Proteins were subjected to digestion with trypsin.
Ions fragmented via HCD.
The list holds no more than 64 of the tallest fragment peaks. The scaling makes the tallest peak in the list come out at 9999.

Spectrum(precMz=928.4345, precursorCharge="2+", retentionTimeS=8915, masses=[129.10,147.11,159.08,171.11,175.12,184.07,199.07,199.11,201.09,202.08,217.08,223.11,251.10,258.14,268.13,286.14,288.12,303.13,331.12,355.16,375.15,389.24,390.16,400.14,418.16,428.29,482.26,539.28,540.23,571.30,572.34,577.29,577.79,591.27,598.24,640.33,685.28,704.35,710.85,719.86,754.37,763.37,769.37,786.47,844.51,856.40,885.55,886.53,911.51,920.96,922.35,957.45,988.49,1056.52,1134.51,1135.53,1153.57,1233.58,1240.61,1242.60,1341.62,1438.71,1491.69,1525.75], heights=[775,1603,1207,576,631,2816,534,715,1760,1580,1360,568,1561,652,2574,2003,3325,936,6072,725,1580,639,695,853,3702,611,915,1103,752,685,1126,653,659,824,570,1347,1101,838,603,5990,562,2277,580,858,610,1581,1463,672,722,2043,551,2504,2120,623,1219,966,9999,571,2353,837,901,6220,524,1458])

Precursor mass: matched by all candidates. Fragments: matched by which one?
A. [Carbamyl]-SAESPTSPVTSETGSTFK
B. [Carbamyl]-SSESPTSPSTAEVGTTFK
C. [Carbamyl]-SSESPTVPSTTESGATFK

A fits best. How many b and y ions does each candidate match? 18 for A, 1 for B and 1 for C.

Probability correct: 0.99
Annotated peaks: y1-18 (129.10); y1 (147.11); int TG (159.08); int PT-28 (171.11); b2-18 (184.07); int ES-18 (199.07); int PT (199.11); int AE (201.09); b2 (202.08); int ES (217.08); int SPT-18 (268.13); int SPT (286.14); int AES (288.12); a3 (303.13); b3 (331.12); int SETG (375.15); a4 (390.16); b4-18 (400.14); b4 (418.16); y4 (482.26); y5 (539.28); y11^2+ (577.29); y11^2+ 13C (577.79); b6-18 (598.24); y6 (640.33); b7-18 (685.28); y14-18^2+ (710.85); y14^2+ (719.86); y15-18^2+ (754.37); y15^2+ (763.37); y7 (769.37); y8 (856.40); y9 (957.45); y10 (1056.52); y11 (1153.57); y12 (1240.61); y14 (1438.71); y15 (1525.75)